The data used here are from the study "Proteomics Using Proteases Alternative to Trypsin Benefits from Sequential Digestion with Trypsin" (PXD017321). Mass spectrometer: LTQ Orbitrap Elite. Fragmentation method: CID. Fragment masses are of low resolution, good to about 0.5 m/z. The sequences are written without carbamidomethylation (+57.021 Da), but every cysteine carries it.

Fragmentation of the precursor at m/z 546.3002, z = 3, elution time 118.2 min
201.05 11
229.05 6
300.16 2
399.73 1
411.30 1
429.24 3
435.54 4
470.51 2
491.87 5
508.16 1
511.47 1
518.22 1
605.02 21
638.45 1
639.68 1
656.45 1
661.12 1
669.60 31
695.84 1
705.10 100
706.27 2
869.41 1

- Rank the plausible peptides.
  DLAEIILACVNHRL, secure, 99%

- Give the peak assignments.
  869.41	y7
435.54	y7^2+
605.02	y10^2+
669.60	y11^2+
705.10	y12^2+
229.05	b2
300.16	b3
429.24	b4
201.05	a2

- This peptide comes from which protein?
  Bifunctional purine biosynthetic protein ADE1 (ade1, P20772), residues 311 to 324.

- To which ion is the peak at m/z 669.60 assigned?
  The ion observed at m/z 669.60 is y11^2+. It represents the last 11 residues (EIILACVNHRL), charge 2+.